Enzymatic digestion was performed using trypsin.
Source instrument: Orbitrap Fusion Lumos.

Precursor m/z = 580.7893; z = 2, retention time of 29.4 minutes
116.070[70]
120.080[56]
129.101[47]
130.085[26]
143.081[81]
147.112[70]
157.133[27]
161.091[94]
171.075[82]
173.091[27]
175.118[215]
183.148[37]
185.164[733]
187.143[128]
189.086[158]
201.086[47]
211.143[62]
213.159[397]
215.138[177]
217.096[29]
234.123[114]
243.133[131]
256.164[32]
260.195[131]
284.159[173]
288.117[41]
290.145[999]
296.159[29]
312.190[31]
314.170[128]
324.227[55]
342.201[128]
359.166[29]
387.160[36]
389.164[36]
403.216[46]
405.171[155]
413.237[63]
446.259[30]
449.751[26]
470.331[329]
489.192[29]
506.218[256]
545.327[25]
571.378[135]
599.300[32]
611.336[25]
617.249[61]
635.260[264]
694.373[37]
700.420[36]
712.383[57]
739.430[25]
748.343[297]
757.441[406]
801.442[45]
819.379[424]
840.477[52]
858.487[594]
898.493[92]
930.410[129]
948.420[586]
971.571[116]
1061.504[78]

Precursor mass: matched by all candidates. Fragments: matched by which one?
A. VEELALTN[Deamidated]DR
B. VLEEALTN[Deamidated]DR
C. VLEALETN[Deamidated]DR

VLEALETN[Deamidated]DR (C). Count the b and y ions that match: 5 for A, 9 for B and 12 for C.

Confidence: confident, 99%
Peak annotations:
y2: 290.15
a2: 185.16
y8: 948.42
y7: 819.38
b2: 213.16
y6: 748.34
y5: 635.26
y4: 506.22
y1: 175.12
int. LE-CO: 215.14
y3: 405.17
int. LE: 243.13
y8-H2O: 930.41
int. LEA: 314.17
b3: 342.20
y9: 1061.50
b4: 413.24
y5-H2O: 617.25
int. EA: 201.09
y3-H2O: 387.16
y4-NH3: 489.19
int. LEA-H2O: 296.16
int. EA-CO: 173.09